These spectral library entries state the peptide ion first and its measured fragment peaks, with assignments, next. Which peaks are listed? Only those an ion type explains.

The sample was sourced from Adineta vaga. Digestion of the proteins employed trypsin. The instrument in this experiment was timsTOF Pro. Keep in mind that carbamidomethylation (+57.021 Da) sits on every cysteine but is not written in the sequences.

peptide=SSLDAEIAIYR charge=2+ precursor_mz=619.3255
(270.144 10) <b3-H2O>
(338.184 14) <y2>
(385.173 7) <b4-H2O>
(403.185 15) <b4>
(429.198 25) <int(LDAE)>
(434.243 7) <y3-NH3>
(451.269 8) <y3>
(474.219 8) <b5>
(522.304 56) <y4>
(585.248 6) <b6-H2O>
(603.258 8) <b6>
(635.388 81) <y5>
(746.424 7) <y6-H2O>
(747.412 4) <y6-NH3>
(764.432 85) <y6>
(787.377 5) <b8>
(835.465 83) <y7>
(950.493 100) <y8>
(1063.578 18) <y9>
(1150.624 4) <y10>
How sure: 99%

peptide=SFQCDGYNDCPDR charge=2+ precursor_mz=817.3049
(235.110 8) <b2>
(363.167 16) <b3>
(387.198 72) <y3>
(404.125 13) <int(QCD)>
(523.199 29) <b4>
(547.228 46) <y4>
(556.210 7) <y9²⁺>
(636.226 6) <y10²⁺>
(638.225 25) <b5>
(662.260 35) <y5>
(691.253 39) <y11-H2O²⁺>
(691.749 41) <y11-NH3²⁺>
(695.242 18) <b6>
(700.255 100) <y11²⁺>
(776.300 65) <y6>
(808.788 20) <prec-NH3²⁺>
(939.363 9) <y7>
(996.390 56) <y8>
(1111.414 59) <y9>
(1271.442 33) <y10>
(1272.445 37) <y10+i>
How sure: 99%